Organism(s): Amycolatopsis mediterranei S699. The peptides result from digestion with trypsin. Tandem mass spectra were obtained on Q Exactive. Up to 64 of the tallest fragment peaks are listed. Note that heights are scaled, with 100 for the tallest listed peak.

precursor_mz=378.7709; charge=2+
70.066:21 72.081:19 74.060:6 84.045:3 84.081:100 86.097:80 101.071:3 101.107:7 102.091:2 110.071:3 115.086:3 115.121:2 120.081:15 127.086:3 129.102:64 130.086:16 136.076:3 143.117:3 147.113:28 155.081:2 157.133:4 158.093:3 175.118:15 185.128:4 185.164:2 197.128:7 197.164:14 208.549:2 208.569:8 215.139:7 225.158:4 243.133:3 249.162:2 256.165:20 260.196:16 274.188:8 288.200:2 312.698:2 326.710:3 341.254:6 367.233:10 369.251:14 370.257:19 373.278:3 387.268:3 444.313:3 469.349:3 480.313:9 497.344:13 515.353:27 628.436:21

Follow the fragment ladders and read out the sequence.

The 2+ precursor ion, m/z 378.7709, has neutral mass 755.527 Da.

y ladder as read from the C-terminus, with water plus a proton (19.018) as the base:
y1 147.113: +128.095 = K
y2 260.196: +113.083 = L/I
y3 373.278: +113.082 = L/I
y4 444.313: +71.035 = A
y5 515.353: +71.040 = A
y6 628.436: +113.083 = L/I
The gap from the last y ion to the whole peptide (MH+) is 128.10, which corresponds to K

matched_peptide = KLAAIIK; calculated_mass = 755.527 Da. The ladders do not distinguish L from I.

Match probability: 0.99
Assignments: 84.081 is immonium K-NH3 | 86.097 is immonium L/I | 129.102 is y1-H2O+ | 147.113 is y1+ | 515.353 is y5+ | 628.436 is y6+ | 256.165 is internal LAA | 370.257 is precursor-NH3++ | 130.086 is y1-NH3+ | 260.196 is y2+ | 369.251 is internal LAAI | 497.344 is b5+ | 367.233 is b4-NH3+ | 480.313 is b5-NH3+ | 101.107 is a1+ | 225.158 is b2-NH3+ | 469.349 is a5+ | 373.278 is y3+ | 444.313 is y4+